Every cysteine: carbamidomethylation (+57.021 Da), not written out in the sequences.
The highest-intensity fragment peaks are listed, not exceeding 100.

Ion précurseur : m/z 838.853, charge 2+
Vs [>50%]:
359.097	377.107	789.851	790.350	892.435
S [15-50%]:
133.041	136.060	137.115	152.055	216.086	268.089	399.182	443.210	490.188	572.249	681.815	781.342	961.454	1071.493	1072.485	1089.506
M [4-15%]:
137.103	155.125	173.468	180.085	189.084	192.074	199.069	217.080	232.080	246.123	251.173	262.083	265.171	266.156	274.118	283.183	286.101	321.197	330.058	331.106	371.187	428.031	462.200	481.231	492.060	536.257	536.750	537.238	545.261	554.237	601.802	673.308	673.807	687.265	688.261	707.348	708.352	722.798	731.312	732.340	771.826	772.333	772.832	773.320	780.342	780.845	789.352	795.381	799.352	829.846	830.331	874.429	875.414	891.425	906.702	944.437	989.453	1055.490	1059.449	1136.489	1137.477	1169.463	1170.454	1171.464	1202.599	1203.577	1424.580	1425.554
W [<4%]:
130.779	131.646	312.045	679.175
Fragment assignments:
m/z 155.125: y1
m/z 283.183: y2
m/z 443.210: y3
m/z 572.249: y4
m/z 708.352: y5
m/z 795.381: y6
m/z 892.435: y7
m/z 1059.449: y8
m/z 781.342: y12++
m/z 217.080: b2
m/z 377.107: b3
m/z 490.188: b4
m/z 137.115: y1-H2O
m/z 265.171: y2-H2O
m/z 266.156: y2-NH3
m/z 554.237: y4-H2O
m/z 874.429: y7-H2O
m/z 875.414: y7-NH3
m/z 961.454: y8-H3PO4
m/z 481.231: y8-H3PO4++
m/z 1089.506: y9-H3PO4
m/z 1169.463: y9-H2O
m/z 1170.454: y9-NH3
m/z 545.261: y9-H3PO4++
m/z 1202.599: y10-H3PO4
m/z 601.802: y10-H3PO4++
m/z 681.815: y11-H3PO4++
m/z 732.340: y12-H3PO4++
m/z 772.333: y12-H2O++
m/z 772.832: y12-NH3++
m/z 199.069: b2-H2O
m/z 359.097: b3-H2O
m/z 687.265: b6-H3PO4
m/z 1136.489: b10-H3PO4
m/z 1424.580: b12-H3PO4
m/z 189.084: a2
m/z 462.200: a4
m/z 789.851: precursor-H3PO4++
m/z 829.846: precursor-H2O++
m/z 830.331: precursor-NH3++
m/z 246.123: CI-CO internal
m/z 262.083: TC internal
m/z 274.118: CI internal
m/z 321.197: PSK(+8.01) internal
m/z 133.041: C(cam) immonium
m/z 790.350: precursor-H3PO4++ isotope
m/z 1137.477: b10-H3PO4 isotope
m/z 1171.464: y9-NH3 isotope
Best candidate: DTCIQS(+79.97)PSK(+8.01)ECQK(+8.01)
Match confidence: confident, 99%
Lower-ranked matches: none
Modified residues: phosphorylation on S6, a heavy SILAC label on K9 and a heavy SILAC label on K13
Chemical formula: C50[13C]12H106N15[15N]4O28PS2
Calculated monoisotopic mass: 1675.6918 Da
Intensity explained: 65%
Protein: Centromere protein C (CENPC, Q03188)
Residues: 68-80
Measured neutral mass: 1675.691 Da

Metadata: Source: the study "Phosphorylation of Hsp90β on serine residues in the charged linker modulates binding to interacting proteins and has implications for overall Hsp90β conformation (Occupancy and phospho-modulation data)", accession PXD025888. Sample organism: Homo sapiens. Note that the instrument was Orbitrap Fusion.